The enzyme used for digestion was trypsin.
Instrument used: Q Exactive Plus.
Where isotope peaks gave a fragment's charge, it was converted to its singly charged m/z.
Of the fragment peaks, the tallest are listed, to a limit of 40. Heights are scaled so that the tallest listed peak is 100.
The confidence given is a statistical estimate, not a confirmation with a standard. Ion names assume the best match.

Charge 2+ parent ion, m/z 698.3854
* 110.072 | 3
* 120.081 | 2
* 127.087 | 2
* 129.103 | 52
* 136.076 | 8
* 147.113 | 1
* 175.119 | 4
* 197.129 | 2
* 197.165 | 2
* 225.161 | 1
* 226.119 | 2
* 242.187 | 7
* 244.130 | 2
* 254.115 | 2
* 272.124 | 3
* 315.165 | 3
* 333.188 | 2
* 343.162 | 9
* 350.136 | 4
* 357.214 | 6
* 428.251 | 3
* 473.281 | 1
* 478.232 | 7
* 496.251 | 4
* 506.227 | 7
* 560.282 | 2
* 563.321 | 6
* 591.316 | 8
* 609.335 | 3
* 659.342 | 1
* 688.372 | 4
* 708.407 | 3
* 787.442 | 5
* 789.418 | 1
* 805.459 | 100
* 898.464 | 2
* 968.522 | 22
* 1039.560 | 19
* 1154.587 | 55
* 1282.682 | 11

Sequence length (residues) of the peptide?
12 residues.

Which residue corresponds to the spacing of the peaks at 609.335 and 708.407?
Between the peaks lies a gap of 99.072, matching valine (V), for which the residue mass is 99.068.

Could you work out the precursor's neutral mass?
First m/z − 1.00728, then × 2: 1394.756 Da.

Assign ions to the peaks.
y1+ +R = 175.119, y3+ +TG = 333.188, y4+ +Y = 496.251, y5+ +L = 609.335, y6+ +V = 708.407, y7+ +P = 805.459, y8+ +Y = 968.522, y9+ +A = 1039.560, y10+ +D = 1154.587, y11+ +K = 1282.682, b2+ +LK = 242.187, b3+ +D = 357.214, b4+ +A = 428.251, b5+ +Y = 591.316, b6+ +P = 688.372, b7+ +V = 787.442, b2-NH3+ = 225.161, a5+ = 563.321, int. PV = 197.129, int. KD = 244.130, int. KDA = 315.165, int. DAY = 350.136, int. KDAY = 478.232, immonium Y = 136.076

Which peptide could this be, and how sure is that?
LKDAYPVLYTGR (99%)

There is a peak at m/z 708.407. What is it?
The ion y6+ gives the peak at m/z 708.407; it corresponds to the last 6 residues (VLYTGR), charge 1+.